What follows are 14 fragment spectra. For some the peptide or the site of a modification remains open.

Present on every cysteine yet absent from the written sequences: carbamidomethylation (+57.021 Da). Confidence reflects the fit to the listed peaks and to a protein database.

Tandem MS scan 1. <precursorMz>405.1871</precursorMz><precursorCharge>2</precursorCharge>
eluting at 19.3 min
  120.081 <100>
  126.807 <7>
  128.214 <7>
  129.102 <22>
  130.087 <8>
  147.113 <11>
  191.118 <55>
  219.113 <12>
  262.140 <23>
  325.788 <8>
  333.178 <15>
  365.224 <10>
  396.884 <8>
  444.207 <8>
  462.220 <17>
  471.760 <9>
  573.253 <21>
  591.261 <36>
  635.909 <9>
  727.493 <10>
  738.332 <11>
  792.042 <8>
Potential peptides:
#1 AFEEADK 0.99
Bond coverage: 6 of 6
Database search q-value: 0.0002
Taxon: Trichoplusia ni
Precursor neutral mass: 808.360 Da
Annotated peaks: 120.081 = immonium F, 129.102 = y1-18, 130.087 = y1-17, 147.113 = y1, 191.118 = a2, 219.113 = b2, 262.140 = y2, 333.178 = y3, 444.207 = y4-18, 462.220 = y4, 573.253 = y5-18, 591.261 = y5, 738.332 = y6

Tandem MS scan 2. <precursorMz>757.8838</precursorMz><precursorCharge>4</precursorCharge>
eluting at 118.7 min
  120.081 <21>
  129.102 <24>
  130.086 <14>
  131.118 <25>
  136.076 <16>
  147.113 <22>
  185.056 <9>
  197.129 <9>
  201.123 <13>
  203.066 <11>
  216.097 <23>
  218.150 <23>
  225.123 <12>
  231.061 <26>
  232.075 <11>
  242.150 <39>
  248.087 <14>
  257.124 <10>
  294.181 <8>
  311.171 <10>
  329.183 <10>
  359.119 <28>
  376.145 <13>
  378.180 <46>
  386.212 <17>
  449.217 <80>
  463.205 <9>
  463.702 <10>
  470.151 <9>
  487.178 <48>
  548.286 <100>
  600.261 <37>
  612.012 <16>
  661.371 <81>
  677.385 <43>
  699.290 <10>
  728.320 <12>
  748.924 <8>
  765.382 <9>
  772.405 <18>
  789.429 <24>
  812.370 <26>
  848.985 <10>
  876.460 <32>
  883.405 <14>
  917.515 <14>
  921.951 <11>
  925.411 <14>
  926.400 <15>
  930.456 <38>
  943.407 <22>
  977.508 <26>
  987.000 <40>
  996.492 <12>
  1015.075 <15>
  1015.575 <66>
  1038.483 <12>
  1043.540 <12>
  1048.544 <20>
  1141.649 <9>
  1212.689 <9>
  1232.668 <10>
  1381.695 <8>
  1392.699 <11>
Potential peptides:
#1 DDQQLQNTIISAATHCALATSQLVACAK 0.90
Bond coverage: 21 of 27
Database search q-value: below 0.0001
Taxon: Trichoplusia ni
Precursor neutral mass: 3027.506 Da
Annotated peaks: 129.102 = y1-18, 130.086 = y1-17, 147.113 = y1, 201.123 = y2-17, 203.066 = a2, 216.097 = int NT, 218.150 = y2, 231.061 = b2, 232.075 = int CA, 242.150 = int QL, 257.124 = int QQ, 311.171 = int NTI-18, 329.183 = int NTI, 359.119 = b3, 378.180 = y3, 449.217 = y4, 470.151 = b4-17, 487.178 = b4, 548.286 = y5, 600.261 = b5, 661.371 = y6, 728.320 = b6, 765.382 = y14^2, 772.405 = y7-17, 789.429 = y7, 876.460 = y8, 921.951 = y18-17^2, 930.456 = y18^2, 943.407 = b8, 977.508 = y9, 987.000 = y19^2, 1038.483 = b9-18, 1043.540 = y20^2, 1048.544 = y10, 1232.668 = y12, 1392.699 = y13

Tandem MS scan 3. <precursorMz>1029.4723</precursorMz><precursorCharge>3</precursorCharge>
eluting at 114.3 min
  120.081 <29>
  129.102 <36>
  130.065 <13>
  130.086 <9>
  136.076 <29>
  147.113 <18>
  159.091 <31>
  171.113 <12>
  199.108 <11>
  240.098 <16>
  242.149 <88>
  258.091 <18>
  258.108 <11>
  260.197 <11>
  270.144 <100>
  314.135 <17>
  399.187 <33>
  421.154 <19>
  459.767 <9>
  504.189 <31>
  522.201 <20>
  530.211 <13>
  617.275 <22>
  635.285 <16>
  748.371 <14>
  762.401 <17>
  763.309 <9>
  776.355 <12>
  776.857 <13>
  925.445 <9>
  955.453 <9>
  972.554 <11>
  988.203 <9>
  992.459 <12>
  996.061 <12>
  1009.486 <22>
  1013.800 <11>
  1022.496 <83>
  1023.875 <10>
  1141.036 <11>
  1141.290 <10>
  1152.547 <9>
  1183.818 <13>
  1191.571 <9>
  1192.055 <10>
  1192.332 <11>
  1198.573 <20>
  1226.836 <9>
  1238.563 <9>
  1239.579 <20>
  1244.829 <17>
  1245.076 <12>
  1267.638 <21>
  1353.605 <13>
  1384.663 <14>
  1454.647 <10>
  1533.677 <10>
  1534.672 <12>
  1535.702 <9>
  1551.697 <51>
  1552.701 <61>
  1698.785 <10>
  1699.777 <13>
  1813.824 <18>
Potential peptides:
#1 (ac)-AGVEQPCYTLINFPTDSEPYNEMQLK 0.90
Bond coverage: 11 of 25
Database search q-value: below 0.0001
Precursor neutral mass: 3085.395 Da
Annotated peaks: 120.081 = immonium F, 129.102 = y1-18, 130.086 = y1-17, 136.076 = immonium Y, 147.113 = y1, 171.113 = int PT-28, 199.108 = int PT, 240.098 = int EQ-18, 242.149 = a3, 258.091 = int PC, 258.108 = int EQ, 260.197 = y2, 270.144 = b3, 314.135 = int PTD, 399.187 = b4, 421.154 = int PCY, 522.201 = int PCYT, 530.211 = int PTDSE, 635.285 = int PCYTL, 748.371 = int PCYTLI, 763.309 = int PYNEMQ, 776.355 = y13^2, 776.857 = y13^2 iso1, 925.445 = y7, 1022.496 = y8, 1238.563 = y10, 1353.605 = y11, 1454.647 = y12, 1533.677 = y13-18, 1534.672 = y13-17, 1535.702 = b13, 1551.697 = y13, 1552.701 = y13 iso1, 1698.785 = y14, 1699.777 = y14 iso1

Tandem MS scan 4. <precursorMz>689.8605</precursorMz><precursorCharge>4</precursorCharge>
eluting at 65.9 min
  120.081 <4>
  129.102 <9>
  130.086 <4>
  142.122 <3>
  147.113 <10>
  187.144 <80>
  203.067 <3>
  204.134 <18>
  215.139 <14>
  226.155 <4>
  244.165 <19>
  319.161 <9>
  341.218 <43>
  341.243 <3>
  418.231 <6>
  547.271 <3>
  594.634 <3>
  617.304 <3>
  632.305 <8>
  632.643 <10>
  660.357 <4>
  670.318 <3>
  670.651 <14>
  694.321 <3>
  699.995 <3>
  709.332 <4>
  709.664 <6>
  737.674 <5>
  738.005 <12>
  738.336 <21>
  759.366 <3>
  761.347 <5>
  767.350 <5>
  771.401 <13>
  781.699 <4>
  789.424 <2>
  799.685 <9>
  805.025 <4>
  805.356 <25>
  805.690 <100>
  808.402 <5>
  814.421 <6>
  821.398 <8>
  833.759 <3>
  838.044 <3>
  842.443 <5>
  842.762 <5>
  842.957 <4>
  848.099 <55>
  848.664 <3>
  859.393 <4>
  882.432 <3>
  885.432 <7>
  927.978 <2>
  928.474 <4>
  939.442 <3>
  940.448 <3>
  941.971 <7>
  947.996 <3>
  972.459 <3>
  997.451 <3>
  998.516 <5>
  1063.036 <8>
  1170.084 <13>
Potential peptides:
#1 TITESGAAARDGRIQVNDQIIEVDGK 0.90
Bond coverage: 11 of 25
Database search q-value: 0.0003
Taxon: Trichoplusia ni
Precursor neutral mass: 2755.413 Da
Annotated peaks: 129.102 = y1-18, 130.086 = y1-17, 147.113 = y1, 187.144 = a2, 204.134 = y2, 215.139 = b2, 319.161 = y3, 341.218 = int IQV, 418.231 = y4, 547.271 = y5, 660.357 = y6, 771.401 = y22^3, 814.421 = y23^3, 842.443 = y15^2, 848.099 = y24^3, 928.474 = b18^2, 998.516 = y9-18, 1170.084 = b22^2

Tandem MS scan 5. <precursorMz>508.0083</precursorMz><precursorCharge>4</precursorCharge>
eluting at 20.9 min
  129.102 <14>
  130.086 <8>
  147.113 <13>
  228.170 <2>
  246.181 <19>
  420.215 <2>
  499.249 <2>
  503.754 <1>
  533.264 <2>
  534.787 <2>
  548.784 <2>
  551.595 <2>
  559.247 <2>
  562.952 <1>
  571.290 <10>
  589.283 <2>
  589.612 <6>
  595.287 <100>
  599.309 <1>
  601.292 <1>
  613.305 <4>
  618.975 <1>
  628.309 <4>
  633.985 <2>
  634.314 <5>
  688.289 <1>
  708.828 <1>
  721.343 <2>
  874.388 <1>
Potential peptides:
#1 GGPRSGGNRASVESERADVK 0.90
Bond coverage: 8 of 19
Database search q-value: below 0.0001
Taxon: Trichoplusia ni
Precursor neutral mass: 2028.004 Da
Annotated peaks: 129.102 = y1-18, 130.086 = y1-17, 147.113 = y1, 228.170 = y2-18, 246.181 = y2, 420.215 = b9^2, 499.249 = b11^2, 503.754 = precursor-17^4, 533.264 = b16^3, 548.784 = b12^2, 595.287 = b18^3, 613.305 = b13^2, 628.309 = b19^3, 721.343 = b15^2

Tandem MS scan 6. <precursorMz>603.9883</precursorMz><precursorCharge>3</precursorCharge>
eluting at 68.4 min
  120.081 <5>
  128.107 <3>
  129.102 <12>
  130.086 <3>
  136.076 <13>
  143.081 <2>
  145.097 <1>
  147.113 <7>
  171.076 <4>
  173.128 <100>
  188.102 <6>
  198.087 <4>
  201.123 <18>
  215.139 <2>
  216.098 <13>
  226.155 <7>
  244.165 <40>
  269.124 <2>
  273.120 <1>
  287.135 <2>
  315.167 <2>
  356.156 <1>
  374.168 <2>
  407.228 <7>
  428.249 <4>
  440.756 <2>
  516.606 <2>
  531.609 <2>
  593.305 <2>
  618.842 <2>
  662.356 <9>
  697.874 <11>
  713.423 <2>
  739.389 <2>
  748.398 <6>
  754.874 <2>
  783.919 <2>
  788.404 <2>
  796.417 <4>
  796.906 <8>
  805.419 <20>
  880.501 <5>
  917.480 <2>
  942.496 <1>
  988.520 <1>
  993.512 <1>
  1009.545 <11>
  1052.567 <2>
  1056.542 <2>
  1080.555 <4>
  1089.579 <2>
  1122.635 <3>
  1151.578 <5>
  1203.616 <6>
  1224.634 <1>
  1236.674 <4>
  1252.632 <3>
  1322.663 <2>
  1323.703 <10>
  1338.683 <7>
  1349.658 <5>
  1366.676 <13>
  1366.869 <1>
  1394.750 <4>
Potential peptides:
#1 TVNTASNIEGRIFYPK 0.99
Bond coverage: 11 of 15
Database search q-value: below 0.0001
Taxon: Trichoplusia ni
Precursor neutral mass: 1808.943 Da
Annotated peaks: 120.081 = immonium F, 129.102 = y1-18, 130.086 = y1-17, 136.076 = immonium Y, 147.113 = y1, 173.128 = a2, 188.102 = int NT-28, 198.087 = int NT-18, 201.123 = b2, 216.098 = int NT, 226.155 = y2-18, 244.165 = y2, 269.124 = int NTA-18, 273.120 = int ASN, 287.135 = int NTA, 315.167 = b3, 374.168 = int NTAS, 407.228 = y3, 440.756 = y7^2, 618.842 = y10^2, 662.356 = y11^2, 697.874 = y12^2, 739.389 = y13-18^2, 748.398 = y13^2, 796.417 = y14-18^2, 796.906 = y14-17^2, 805.419 = y14^2, 880.501 = y7, 1009.545 = y8, 1122.635 = y9, 1236.674 = y10, 1323.703 = y11, 1394.750 = y12

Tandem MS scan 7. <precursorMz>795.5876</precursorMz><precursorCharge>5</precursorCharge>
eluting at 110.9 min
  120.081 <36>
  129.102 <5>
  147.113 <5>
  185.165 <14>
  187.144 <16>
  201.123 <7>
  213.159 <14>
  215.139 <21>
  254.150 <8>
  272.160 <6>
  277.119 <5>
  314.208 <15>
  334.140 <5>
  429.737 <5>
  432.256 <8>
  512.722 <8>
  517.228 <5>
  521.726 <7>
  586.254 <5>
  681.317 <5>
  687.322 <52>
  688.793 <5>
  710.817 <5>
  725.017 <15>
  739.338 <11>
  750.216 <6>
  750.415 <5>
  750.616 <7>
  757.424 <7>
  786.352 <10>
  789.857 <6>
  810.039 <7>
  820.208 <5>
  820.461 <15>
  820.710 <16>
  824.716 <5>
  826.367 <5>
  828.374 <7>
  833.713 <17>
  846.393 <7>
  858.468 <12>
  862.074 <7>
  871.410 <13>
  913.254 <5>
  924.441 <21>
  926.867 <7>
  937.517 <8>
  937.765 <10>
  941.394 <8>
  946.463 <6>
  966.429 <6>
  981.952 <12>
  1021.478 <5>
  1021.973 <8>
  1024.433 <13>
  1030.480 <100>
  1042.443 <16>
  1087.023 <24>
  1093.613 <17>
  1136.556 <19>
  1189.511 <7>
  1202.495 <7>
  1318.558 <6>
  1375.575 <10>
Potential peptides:
#1 DSANHTISDTFEGLTLVLPDGVLCRECDTPLDREK 0.99
Bond coverage: 18 of 34
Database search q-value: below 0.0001
Taxon: Trichoplusia ni
Precursor neutral mass: 3972.902 Da
Annotated peaks: 120.081 = immonium F, 129.102 = y1-18, 147.113 = y1, 185.165 = int LV-28, 187.144 = int TI-28, 201.123 = int IS, 213.159 = int LV, 215.139 = int TI, 254.150 = int GLT-18, 272.160 = int GLT, 277.119 = int FE, 314.208 = int TLV, 334.140 = int FEG, 429.737 = y7^2, 432.256 = y3, 512.722 = b10-18^2, 521.726 = b10^2, 586.254 = b11-18^2, 687.322 = y17^3, 725.017 = y18^3, 739.338 = b7, 757.424 = y6, 786.352 = b15-18^2, 789.857 = y12^2, 826.367 = b8, 846.393 = y13^2, 858.468 = y7, 924.441 = y15^2, 941.394 = b9, 981.952 = y16^2, 1021.478 = y17-18^2, 1021.973 = y17-17^2, 1024.433 = b10-18, 1030.480 = y17^2, 1042.443 = b10, 1087.023 = y18^2, 1136.556 = y19^2, 1189.511 = b11, 1318.558 = b12, 1375.575 = b13

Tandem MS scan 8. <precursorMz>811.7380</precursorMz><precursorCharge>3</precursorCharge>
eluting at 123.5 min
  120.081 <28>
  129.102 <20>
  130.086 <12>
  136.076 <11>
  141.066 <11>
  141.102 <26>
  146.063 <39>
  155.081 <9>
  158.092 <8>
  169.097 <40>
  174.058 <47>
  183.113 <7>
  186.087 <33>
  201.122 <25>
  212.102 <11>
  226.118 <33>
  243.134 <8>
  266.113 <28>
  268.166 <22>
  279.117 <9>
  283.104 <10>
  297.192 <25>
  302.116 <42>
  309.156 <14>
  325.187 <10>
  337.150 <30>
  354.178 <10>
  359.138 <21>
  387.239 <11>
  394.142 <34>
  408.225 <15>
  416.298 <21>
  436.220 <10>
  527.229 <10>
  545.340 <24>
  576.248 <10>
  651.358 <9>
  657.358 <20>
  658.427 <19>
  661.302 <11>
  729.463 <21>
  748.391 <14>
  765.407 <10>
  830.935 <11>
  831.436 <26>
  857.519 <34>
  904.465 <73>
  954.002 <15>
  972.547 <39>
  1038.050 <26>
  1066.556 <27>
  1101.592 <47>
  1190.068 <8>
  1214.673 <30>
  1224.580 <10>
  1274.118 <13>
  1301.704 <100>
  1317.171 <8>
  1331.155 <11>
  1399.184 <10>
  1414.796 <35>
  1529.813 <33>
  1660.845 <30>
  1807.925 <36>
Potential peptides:
#1 (ac)-MQGPAVFMDISLEDQALELRK 0.90
Bond coverage: 17 of 20
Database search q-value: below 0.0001
Taxon: Trichoplusia ni
Precursor neutral mass: 2432.192 Da
Annotated peaks: 120.081 = immonium F, 129.102 = y1-18, 130.086 = y1-17, 141.102 = int PA-28, 146.063 = a1, 155.081 = int GP, 158.092 = int QG-28, 169.097 = int PA, 174.058 = b1, 183.113 = int IS-18, 186.087 = int QG, 201.122 = int IS, 226.118 = int GPA, 243.134 = int LE, 268.166 = int PAV, 279.117 = int FM, 302.116 = b2, 325.187 = int GPAV, 354.178 = int QGPA, 359.138 = b3, 394.142 = int FMD, 416.298 = y3, 527.229 = b5, 545.340 = y4, 651.358 = y11^2, 658.427 = y5, 661.302 = int PAVFMD, 729.463 = y6, 765.407 = y13^2, 830.935 = y14^2, 857.519 = y7, 904.465 = y15^2, 954.002 = y16^2, 972.547 = y8, 1038.050 = y18^2, 1066.556 = y19^2, 1101.592 = y9, 1214.673 = y10, 1301.704 = y11, 1414.796 = y12, 1529.813 = y13, 1660.845 = y14, 1807.925 = y15

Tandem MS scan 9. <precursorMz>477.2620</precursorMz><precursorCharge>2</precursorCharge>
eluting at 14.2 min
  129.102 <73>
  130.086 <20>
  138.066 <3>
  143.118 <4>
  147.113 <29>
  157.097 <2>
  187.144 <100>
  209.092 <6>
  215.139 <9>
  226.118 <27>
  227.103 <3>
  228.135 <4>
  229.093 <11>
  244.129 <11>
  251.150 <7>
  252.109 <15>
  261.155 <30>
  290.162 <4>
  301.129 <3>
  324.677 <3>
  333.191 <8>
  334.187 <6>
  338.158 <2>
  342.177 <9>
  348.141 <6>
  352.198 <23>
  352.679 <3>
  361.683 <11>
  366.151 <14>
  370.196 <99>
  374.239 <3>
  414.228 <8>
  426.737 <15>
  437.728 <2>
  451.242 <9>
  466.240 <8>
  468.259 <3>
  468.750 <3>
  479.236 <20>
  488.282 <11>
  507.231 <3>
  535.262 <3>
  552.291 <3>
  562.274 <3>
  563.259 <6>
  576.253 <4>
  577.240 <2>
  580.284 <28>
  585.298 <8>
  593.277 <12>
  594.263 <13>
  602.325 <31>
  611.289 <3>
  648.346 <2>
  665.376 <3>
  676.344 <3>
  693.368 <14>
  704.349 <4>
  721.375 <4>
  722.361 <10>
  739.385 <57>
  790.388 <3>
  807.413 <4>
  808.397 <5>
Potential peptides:
#1 TLHNNINK 0.99
Bond coverage: 7 of 7
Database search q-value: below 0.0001
Taxon: Trichoplusia ni
Precursor neutral mass: 952.509 Da
Annotated peaks: 129.102 = y1-18, 130.086 = y1-17, 147.113 = y1, 187.144 = a2, 215.139 = b2, 228.135 = int NI, 229.093 = int NN, 244.129 = y2-17, 251.150 = int LH, 252.109 = int HN, 261.155 = y2, 334.187 = b3-18, 342.177 = int NNI, 352.198 = b3, 361.683 = y6-17^2, 366.151 = int HNN, 370.196 = y6^2, 374.239 = y3, 426.737 = y7^2, 466.240 = b4, 468.259 = precursor-18^2, 468.750 = precursor-17^2, 479.236 = int LHNN, 488.282 = y4, 552.291 = a5, 562.274 = b5-18, 563.259 = b5-17, 580.284 = b5, 585.298 = y5-17, 602.325 = y5, 665.376 = a6, 676.344 = b6-17, 693.368 = b6, 722.361 = y6-17, 739.385 = y6, 790.388 = b7-17, 807.413 = b7

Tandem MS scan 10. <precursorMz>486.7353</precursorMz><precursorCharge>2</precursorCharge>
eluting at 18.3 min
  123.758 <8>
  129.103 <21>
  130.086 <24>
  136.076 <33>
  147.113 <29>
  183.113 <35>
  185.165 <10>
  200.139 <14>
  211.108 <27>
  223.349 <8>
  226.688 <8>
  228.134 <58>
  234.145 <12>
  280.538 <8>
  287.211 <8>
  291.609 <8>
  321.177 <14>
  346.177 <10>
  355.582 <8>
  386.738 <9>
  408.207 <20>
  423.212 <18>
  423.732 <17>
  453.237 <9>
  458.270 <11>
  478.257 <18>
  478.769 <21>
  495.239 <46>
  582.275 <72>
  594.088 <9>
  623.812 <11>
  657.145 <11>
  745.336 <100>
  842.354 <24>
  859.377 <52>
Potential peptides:
#1 LNYSSSSSK 0.99
Bond coverage: 8 of 8
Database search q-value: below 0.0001
Taxon: Trichoplusia ni
Precursor neutral mass: 971.456 Da
Annotated peaks: 129.103 = y1-18, 130.086 = y1-17, 136.076 = immonium Y, 147.113 = y1, 200.139 = a2, 211.108 = b2-17, 228.134 = b2, 234.145 = y2, 321.177 = y3, 408.207 = y4, 495.239 = y5, 582.275 = y6, 745.336 = y7, 842.354 = y8-17, 859.377 = y8

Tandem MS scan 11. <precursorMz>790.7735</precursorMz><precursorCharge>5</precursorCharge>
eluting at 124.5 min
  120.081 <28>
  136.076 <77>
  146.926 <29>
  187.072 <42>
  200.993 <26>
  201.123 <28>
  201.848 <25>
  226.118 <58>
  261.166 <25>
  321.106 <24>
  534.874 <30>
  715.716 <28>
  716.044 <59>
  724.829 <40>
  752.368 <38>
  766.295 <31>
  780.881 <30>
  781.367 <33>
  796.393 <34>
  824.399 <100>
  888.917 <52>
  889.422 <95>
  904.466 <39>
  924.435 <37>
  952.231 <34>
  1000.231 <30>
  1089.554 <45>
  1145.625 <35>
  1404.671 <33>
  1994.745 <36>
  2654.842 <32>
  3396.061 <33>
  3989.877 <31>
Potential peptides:
#1 YFDQAPYRVFCLIGDGEAAEGSVWESLHFASHYK 0.60
Precursor neutral mass: 3948.831 Da
Annotated peaks: 120.081 = immonium F, 136.076 = immonium Y, 187.072 = int GE, 201.123 = int SL, 752.368 = y6, 780.881 = b12^2, 824.399 = y14^2, 888.917 = y15^2, 889.422 = y7, 924.435 = y16^2, 1089.554 = y9, 1404.671 = y11

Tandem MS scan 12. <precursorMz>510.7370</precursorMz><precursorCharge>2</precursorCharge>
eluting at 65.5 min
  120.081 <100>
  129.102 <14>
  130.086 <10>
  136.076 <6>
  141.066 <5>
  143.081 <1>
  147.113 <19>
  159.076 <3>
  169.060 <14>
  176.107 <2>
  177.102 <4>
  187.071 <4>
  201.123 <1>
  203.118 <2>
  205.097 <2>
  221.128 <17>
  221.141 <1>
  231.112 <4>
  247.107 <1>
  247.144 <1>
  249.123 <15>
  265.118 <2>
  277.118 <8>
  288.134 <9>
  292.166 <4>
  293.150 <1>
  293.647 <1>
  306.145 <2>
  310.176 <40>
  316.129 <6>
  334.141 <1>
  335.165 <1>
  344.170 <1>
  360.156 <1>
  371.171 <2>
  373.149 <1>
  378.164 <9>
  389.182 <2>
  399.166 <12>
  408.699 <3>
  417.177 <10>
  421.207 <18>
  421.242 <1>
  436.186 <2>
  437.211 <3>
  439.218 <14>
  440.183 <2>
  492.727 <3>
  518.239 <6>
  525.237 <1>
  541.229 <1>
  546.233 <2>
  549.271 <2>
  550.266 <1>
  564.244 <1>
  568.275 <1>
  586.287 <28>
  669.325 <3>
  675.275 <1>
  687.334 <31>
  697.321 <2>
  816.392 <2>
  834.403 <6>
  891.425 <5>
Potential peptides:
#1 EGFTFEYK 0.99
Bond coverage: 7 of 7
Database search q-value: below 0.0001
Taxon: Trichoplusia ni
Precursor neutral mass: 1019.459 Da
Annotated peaks: 120.081 = immonium F, 129.102 = y1-18, 130.086 = y1-17, 136.076 = immonium Y, 147.113 = y1, 159.076 = a2, 169.060 = b2-18, 177.102 = int GF-28, 187.071 = b2, 205.097 = int GF, 221.128 = int FT-28, 231.112 = int FT-18, 249.123 = int FT, 277.118 = int FE, 292.166 = y2-18, 293.150 = y2-17, 293.647 = y4^2, 306.145 = a3, 310.176 = y2, 316.129 = b3-18, 334.141 = b3, 335.165 = y5-18^2, 344.170 = y5^2, 360.156 = int TFE-18, 378.164 = int TFE, 408.699 = y6-18^2, 417.177 = b4-18, 421.207 = y3-18, 437.211 = y7-18^2, 439.218 = y3, 440.183 = int FEY, 525.237 = int FTFE, 541.229 = int TFEY, 564.244 = b5-18, 568.275 = y4-18, 586.287 = y4, 669.325 = y5-18, 687.334 = y5, 816.392 = y6-18, 834.403 = y6, 891.425 = y7

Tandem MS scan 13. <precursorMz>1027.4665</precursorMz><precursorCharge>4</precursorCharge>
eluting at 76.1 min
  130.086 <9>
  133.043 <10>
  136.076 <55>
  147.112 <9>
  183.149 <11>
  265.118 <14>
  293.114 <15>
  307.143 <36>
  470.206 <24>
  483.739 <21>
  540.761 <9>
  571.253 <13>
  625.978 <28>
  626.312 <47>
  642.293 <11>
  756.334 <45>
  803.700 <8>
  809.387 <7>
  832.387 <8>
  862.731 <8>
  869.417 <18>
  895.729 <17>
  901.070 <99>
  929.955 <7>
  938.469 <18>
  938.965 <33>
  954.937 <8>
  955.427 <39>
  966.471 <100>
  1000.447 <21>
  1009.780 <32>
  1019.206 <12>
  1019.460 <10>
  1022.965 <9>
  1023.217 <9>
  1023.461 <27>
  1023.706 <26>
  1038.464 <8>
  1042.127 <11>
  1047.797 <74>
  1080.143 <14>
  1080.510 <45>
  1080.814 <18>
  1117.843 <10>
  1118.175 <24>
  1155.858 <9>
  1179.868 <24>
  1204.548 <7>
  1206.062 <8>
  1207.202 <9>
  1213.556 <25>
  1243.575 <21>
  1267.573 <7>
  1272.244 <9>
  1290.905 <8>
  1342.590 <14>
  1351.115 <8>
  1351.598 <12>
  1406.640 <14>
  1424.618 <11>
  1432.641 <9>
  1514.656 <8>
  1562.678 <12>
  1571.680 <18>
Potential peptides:
#1 YEAQASFGSRHRTRIDGQSMFCDYYNPINATYCK 0.90
Bond coverage: 15 of 33
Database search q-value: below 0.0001
Taxon: Trichoplusia ni
Precursor neutral mass: 4105.837 Da
Annotated peaks: 130.086 = y1-17, 133.043 = immonium C(cam), 136.076 = immonium Y, 147.112 = y1, 265.118 = a2, 293.114 = b2, 307.143 = y2, 470.206 = y3, 483.739 = y8^2, 540.761 = y9^2, 571.253 = y4, 625.978 = b16^3, 626.312 = b16^3 iso1, 642.293 = y5, 756.334 = y6, 809.387 = b21^3, 862.731 = b22^3, 869.417 = y7, 901.070 = b23^3, 929.955 = b16-17^2, 938.469 = b16^2, 938.965 = b16^2 iso1, 955.427 = b24^3, 966.471 = y8, 1009.780 = b25^3, 1022.965 = precursor-18^4, 1023.217 = precursor-17^4, 1023.461 = precursor-17^4 iso1, 1023.706 = precursor-17^4 iso2, 1047.797 = b26^3, 1080.143 = b27^3, 1080.510 = y9, 1117.843 = b28^3, 1118.175 = b28^3 iso1, 1155.858 = b29^3, 1243.575 = y10, 1267.573 = b32^3, 1272.244 = y32^3, 1342.590 = b23-17^2, 1351.115 = b23^2, 1406.640 = y11, 1432.641 = b24^2, 1562.678 = b26-17^2

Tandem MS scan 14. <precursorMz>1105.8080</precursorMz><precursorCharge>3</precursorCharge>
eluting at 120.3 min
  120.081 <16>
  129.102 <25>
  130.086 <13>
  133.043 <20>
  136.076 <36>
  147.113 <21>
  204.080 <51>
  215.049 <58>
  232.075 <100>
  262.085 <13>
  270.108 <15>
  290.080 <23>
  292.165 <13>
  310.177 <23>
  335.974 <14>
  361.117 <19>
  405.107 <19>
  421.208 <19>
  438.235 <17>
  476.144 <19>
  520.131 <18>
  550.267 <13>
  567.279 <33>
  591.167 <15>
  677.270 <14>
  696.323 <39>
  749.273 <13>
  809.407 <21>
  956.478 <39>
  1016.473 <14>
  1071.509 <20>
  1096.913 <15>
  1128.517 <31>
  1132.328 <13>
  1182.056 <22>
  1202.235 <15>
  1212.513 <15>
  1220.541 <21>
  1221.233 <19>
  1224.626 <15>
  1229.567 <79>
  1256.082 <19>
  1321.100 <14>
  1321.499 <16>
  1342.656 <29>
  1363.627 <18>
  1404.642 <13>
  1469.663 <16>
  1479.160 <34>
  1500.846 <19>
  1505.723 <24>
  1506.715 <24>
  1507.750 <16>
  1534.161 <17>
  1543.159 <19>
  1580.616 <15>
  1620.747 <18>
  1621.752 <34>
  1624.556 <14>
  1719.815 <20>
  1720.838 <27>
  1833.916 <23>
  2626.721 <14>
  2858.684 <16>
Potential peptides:
#1 ACEDDSEFNDYHLVDYLTGDFLEEQYK 0.99
Bond coverage: 18 of 26
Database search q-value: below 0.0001
Taxon: Trichoplusia ni
Precursor neutral mass: 3314.402 Da
Annotated peaks: 120.081 = immonium F, 129.102 = y1-18, 130.086 = y1-17, 133.043 = immonium C(cam), 136.076 = immonium Y, 147.113 = y1, 204.080 = a2, 232.075 = b2, 262.085 = int CE-28, 290.080 = int CE, 292.165 = y2-18, 310.177 = y2, 361.117 = b3, 405.107 = int CED, 421.208 = y3-17, 438.235 = y3, 476.144 = b4, 567.279 = y4, 591.167 = b5, 696.323 = y5, 809.407 = y6, 956.478 = y7, 1071.509 = y8, 1128.517 = y9, 1229.567 = y10, 1342.656 = y11, 1505.723 = y12, 1506.715 = y12 iso1, 1534.161 = y25-17^2, 1620.747 = y13, 1621.752 = y13 iso1, 1719.815 = y14

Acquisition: The origin of the sample is Trichoplusia ni. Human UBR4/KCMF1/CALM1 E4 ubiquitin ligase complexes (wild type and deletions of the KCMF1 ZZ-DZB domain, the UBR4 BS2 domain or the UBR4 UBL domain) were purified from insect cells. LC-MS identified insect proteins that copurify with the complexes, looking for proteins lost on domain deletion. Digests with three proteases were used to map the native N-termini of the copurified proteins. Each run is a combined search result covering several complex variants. The sample: strain: High Five cells; material: purified recombinant human UBR4/KCMF1/CALM1 complex with copurified insect proteins; extract: HisTrap affinity and size-exclusion purification. Proteolytic enzyme: trypsin. Instrument: Orbitrap Exploris 480 (fragmentation by HCD).